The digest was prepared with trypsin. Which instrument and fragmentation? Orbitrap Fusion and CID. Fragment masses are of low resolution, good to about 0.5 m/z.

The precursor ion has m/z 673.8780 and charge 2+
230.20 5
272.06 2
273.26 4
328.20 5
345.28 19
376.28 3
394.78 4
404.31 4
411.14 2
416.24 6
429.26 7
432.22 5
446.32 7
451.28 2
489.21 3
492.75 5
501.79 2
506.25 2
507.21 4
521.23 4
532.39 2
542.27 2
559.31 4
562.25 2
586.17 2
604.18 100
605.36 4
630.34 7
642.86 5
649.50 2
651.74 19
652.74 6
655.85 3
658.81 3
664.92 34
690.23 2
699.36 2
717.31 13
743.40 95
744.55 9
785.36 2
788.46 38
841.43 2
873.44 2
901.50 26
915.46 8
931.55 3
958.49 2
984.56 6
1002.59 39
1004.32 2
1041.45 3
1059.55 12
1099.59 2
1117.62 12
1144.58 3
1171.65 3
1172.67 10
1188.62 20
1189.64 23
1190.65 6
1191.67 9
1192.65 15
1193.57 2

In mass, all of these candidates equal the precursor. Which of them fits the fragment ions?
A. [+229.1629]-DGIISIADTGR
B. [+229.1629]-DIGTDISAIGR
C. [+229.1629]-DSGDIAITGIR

[+229.1629]-DSGDIAITGIR (C). Matched ions (b and y): 5 for A, 6 for B and 17 for C.

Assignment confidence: 99%
Peak annotations:
| m/z | ion |
|---|---|
| 446.32 | y4 |
| 559.31 | y5 |
| 630.34 | y6 |
| 743.40 | y7 |
| 915.46 | y9 |
| 1002.59 | y10 |
| 501.79 | y10++ |
| 432.22 | b2 |
| 489.21 | b3 |
| 604.18 | b4 |
| 717.31 | b5 |
| 788.46 | b6 |
| 901.50 | b7 |
| 1059.55 | b9 |
| 1172.67 | b10 |
| 328.20 | y3-NH3 |
| 429.26 | y4-NH3 |
| 542.27 | y5-NH3 |
| 841.43 | y8-NH3 |
| 699.36 | b5-H2O |
| 404.31 | a2 |
| 345.28 | y3 or b1 |
| 664.92 | precursor-H2O++ |
| 605.36 | b4 iso1 |
| 744.55 | y7 iso1 |